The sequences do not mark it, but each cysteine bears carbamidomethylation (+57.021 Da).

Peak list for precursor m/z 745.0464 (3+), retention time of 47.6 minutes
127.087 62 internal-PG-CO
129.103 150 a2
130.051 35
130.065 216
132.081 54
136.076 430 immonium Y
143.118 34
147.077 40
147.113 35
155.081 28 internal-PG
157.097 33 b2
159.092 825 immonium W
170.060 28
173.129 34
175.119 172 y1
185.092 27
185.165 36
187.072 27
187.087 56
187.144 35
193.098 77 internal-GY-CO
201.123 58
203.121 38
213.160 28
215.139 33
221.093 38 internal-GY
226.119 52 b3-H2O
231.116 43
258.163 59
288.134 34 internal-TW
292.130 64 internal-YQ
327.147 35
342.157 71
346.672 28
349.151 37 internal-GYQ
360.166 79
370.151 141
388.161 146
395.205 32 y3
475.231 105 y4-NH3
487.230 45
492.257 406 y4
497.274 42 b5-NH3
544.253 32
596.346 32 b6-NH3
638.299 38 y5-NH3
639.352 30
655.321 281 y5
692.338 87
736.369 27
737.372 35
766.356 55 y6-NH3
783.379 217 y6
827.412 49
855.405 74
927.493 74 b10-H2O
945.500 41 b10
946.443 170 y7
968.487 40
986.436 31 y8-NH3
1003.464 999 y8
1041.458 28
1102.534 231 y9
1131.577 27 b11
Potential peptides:
#1 VGSVK(+43.01)VSSGTWVGYQYPGYR	very likely
Elemental formula: C102H149N27O30
Theoretical neutral mass: 2232.0964 Da
Error: +9.4 ppm
Intensity explained: 72%
Bonds covered: 10 of 19
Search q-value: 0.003
Source protein: Beta-crystallin B1 (CRYBB1, P53674)
Precursor neutral mass: 2232.117 Da
Residues the ladder does not order: V1-G2, S3-T10, G18-Y19

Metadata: This one is from Homo sapiens. The sample: material: lens fiber cells; extract: urea-insoluble fraction; lens region: inner nucleus. Cleaved with trypsin. Fragment spectra were generated by HCD and measured on Q Exactive.